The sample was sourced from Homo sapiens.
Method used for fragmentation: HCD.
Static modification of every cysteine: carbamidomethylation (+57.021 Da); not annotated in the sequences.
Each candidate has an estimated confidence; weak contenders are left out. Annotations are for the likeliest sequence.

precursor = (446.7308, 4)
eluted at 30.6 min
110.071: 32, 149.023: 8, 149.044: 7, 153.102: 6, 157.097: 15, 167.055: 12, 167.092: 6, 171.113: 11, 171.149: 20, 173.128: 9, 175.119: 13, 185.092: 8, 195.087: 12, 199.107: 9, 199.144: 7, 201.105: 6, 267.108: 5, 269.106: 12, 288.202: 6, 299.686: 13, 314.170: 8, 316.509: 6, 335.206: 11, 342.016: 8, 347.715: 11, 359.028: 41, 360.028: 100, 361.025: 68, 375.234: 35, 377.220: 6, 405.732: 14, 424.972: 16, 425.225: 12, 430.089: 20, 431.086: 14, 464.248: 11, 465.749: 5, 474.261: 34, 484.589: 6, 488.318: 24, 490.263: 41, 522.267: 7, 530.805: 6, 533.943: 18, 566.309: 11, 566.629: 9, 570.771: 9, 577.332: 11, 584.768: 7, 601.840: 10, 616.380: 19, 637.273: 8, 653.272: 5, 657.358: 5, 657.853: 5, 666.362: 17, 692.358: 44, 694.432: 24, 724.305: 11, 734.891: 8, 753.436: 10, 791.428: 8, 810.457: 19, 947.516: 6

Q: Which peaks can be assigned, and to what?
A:
490.263 y13(3+)
375.234 y3
474.261 y8(2+)
110.071 imm. H
488.318 y4
616.380 y5
810.457 y7
533.943 y14(3+)
666.362 y12(2+)
424.972 y15(4+)
157.097 a2
405.732 y7(2+)
175.119 y1
299.686 y5-18(2+)
195.087 int. HG
269.106 int. MH
425.225 y15(4+)+i
724.305 b7
753.436 y6
601.840 y11(2+)
637.273 int. PMHEAA
734.891 y13(2+)
185.092 b2
584.768 b11(2+)
377.220 y6(2+)
316.509 y8(3+)
947.516 y8
530.805 y9(2+)
288.202 y2
167.092 int. HG-28
267.108 int. HE
653.272 b6
657.853 y12-17(2+)
465.749 y8-17(2+)
657.358 y12-18(2+)

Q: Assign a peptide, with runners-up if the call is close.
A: SPMHEAAIHGHQLSLR
ID confidence: confident, 99%
Other possibilities: nothing close